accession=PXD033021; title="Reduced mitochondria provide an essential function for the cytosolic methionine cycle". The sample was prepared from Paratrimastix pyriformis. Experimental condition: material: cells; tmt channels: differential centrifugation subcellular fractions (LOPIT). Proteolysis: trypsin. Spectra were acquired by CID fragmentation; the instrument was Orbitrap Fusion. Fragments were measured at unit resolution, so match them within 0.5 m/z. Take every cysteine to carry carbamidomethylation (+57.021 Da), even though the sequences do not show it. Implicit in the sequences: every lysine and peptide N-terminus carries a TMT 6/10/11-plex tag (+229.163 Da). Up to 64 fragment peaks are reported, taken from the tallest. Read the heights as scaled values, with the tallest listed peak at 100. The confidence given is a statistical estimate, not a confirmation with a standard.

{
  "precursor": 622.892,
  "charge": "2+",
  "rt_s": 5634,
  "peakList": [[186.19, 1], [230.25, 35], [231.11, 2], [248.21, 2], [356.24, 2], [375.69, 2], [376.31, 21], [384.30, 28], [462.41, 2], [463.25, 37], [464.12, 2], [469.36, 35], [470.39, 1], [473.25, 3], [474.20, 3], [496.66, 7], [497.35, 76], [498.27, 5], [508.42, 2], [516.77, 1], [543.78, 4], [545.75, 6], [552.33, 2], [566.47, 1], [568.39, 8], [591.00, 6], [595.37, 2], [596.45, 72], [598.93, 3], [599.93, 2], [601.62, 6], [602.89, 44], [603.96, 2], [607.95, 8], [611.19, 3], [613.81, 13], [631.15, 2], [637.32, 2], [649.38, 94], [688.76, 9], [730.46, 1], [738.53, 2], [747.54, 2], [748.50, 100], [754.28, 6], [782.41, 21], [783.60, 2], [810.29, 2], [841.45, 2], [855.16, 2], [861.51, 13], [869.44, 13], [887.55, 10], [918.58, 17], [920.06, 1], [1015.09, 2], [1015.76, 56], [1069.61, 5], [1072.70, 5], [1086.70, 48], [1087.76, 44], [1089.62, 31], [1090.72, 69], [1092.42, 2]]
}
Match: PGIVWSK 99%
PTMs: only the fixed ones; Elemental formula: C54[13C]8H99N11[15N]2O13; Intensity explained: 55%; Bond coverage: 6 of 6; Neutral mass: 1243.769 Da
Fragment ions: 376.31 y1; 463.25 y2; 649.38 y3; 748.50 y4; 861.51 y5; 918.58 y6; 384.30 b2; 497.35 b3; 596.45 b4; 782.41 b5; 869.44 b6; 356.24 a2; 469.36 a3; 568.39 a4; 613.81 prec-H2O^2; 464.12 y2+i; 498.27 b3+i; 783.60 b5+i